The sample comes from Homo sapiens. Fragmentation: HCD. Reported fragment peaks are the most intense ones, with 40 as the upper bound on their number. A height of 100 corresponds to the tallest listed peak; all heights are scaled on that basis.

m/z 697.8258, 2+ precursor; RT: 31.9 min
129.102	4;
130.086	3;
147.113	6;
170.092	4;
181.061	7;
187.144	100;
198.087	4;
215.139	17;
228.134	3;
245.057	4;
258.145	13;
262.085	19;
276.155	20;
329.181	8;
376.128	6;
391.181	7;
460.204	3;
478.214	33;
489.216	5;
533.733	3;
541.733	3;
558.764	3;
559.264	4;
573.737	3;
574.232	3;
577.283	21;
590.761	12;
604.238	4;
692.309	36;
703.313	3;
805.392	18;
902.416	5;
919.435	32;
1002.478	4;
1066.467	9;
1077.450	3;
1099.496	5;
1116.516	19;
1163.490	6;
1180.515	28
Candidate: TINM[Oxidation]NLDVSDEK 0.99
Mods: oxidation on M4
Molecular formula: C56H95N15O24S
Theoretical neutral mass: 1393.6395 Da
Matched intensity: 89%
From protein: RWD domain-containing protein 2B (RWDD2B, P57060)
Position in protein: 86-97
Species: Homo sapiens
Order taken from the database: T1-I2
Peak labels: {"187.144": "a2", "692.309": "y6", "478.214": "y4", "919.435": "y8", "1180.515": "y10", "577.283": "y5", "276.155": "y2", "262.085": "int(NM[Oxidation])", "1116.516": "y10-CH4SO", "805.392": "y7", "215.139": "b2", "258.145": "y2-H2O", "590.761": "y10(2+)", "1066.467": "y9", "329.181": "b3", "391.181": "y3", "376.128": "int(NM[Oxidation]N)", "147.113": "y1", "1163.490": "y10-NH3", "902.416": "y8-NH3", "129.102": "y1-H2O", "1002.478": "y9-CH4SO", "559.264": "y10-CH4SO(2+) isotope", "460.204": "y4-H2O", "228.134": "int(IN)", "130.086": "y1-NH3", "558.764": "y10-CH4SO(2+)"}